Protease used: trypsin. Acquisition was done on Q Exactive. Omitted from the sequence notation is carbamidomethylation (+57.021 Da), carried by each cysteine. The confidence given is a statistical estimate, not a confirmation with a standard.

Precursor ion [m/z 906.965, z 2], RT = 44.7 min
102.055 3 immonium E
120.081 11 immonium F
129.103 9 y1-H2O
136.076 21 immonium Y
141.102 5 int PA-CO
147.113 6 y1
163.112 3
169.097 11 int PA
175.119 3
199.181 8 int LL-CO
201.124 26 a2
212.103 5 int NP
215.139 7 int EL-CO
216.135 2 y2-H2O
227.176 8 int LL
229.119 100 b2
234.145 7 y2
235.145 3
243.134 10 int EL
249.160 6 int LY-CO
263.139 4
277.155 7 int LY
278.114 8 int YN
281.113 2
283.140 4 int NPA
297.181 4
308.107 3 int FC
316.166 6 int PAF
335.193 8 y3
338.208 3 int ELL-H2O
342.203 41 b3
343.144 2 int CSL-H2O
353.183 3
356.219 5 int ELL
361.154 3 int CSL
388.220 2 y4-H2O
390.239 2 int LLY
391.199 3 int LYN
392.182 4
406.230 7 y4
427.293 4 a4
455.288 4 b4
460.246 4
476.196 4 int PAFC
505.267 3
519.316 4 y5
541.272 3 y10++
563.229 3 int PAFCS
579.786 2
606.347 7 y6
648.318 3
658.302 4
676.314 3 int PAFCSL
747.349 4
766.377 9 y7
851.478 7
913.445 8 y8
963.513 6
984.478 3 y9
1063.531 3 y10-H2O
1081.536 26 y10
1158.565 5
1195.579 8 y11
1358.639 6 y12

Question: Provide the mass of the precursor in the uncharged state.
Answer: Neutral mass: 1811.915 Da; formula: (m/z − 1.00728) × 2.

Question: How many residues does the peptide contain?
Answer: Length: 16 residues.

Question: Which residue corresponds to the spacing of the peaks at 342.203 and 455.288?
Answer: Taking the difference yields 113.085, in agreement with leucine or isoleucine (L/I), residue mass 113.084.

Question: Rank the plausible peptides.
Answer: VELLYNPAFCSLATSK (prob. 99%)

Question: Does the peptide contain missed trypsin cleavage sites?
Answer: It has none.

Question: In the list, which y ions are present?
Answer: y1, y2, y3, y4, y5, y6, y7, y8, y9, y10, y11 and y12.

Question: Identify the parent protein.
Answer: Complement C3 (C3, A0A9L0RG95), residues 937 to 952.